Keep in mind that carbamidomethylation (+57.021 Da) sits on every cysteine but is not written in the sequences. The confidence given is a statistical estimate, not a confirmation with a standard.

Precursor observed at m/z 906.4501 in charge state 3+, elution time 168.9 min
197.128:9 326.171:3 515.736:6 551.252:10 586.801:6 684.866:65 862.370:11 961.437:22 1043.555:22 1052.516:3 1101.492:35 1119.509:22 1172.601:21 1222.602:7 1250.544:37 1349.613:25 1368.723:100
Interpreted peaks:
197.128	int. VP
326.171	int. PVE
515.736	b9-H2O++
551.252	b10-H2O++
586.801	y12++
684.866	y14++
862.370	b7
961.437	b8
1043.555	y11
1101.492	b10-H2O
1119.509	b10
1172.601	y12
1250.544	b11
1349.613	b12
1368.723	y14
Matches:
#1 EFTHFEAVSAMVPVEGGGYHAAIAVK, 0.90
Chemical formula: C124H185N31O36S
Mass error: -1.3 ppm
Bond coverage: 7 of 25
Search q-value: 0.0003
Protein match: Uncharacterized protein (PP_1397, Q88N19)
Residues: 16-41
Taxon: Pseudomonas putida

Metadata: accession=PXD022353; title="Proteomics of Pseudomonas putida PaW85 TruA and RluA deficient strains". Organism: Pseudomonas putida KT2440. Experimental condition: strain: PaW85 (KT2440 isogenic); material: whole cells; genotype: truA deletion; medium: M9 glucose + casamino acids; time: mid-log phase. The peptides come from proteins digested with trypsin. Source instrument: LTQ Orbitrap XL.